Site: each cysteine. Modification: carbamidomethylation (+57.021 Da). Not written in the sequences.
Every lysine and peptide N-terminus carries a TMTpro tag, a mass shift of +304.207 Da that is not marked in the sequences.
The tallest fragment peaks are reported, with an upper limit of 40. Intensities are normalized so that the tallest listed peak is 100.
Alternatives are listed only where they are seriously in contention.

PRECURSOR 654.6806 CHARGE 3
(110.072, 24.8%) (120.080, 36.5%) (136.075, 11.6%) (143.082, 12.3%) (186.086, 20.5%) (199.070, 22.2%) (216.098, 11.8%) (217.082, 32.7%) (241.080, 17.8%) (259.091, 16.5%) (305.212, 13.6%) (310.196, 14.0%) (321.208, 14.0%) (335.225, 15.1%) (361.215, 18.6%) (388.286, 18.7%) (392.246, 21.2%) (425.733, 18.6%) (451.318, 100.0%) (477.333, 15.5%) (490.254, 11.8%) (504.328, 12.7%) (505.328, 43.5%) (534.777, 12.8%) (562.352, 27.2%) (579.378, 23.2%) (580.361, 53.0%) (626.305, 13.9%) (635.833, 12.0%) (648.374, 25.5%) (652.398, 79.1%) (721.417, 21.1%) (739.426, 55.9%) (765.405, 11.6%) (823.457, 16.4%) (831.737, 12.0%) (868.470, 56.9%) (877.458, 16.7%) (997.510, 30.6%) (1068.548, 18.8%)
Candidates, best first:
1. SLFSEEAANEEK	almost certain
Mods: only the fixed ones
Calculated mass: 1961.0239 Da
Precursor error: -2.0 ppm
Protein's organism: Homo sapiens
Observed mass: 1961.020 Da
Stretches of unproven order: N9-E10
Fragment assignments: 120.08 = imm F, 143.08 = internal-AA, 186.09 = internal-AN, 199.07 = internal-SE-H2O, 217.08 = internal-SE, 241.08 = internal-EE-H2O, 259.09 = internal-EE, 305.21 = cleaved tag, 392.25 = b1, 451.32 = y1, 477.33 = a2, 505.33 = b2, 562.35 = y2-H2O, 580.36 = y2, 652.40 = b3, 721.42 = b4-H2O, 739.43 = b4, 823.46 = y4, 868.47 = b5, 877.46 = y5-NH3, 997.51 = b6, 1068.55 = b7

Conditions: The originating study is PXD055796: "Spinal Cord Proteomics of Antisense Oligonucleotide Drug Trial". The sample was sourced from Homo sapiens. Sample details: run type: fraction series; material: spinal cord tissue; extract: high-pH reversed-phase peptide fraction; fraction: 62. Proteolysis: trypsin. Mass spectrometer: Orbitrap Astral. Fragmentation method: HCD.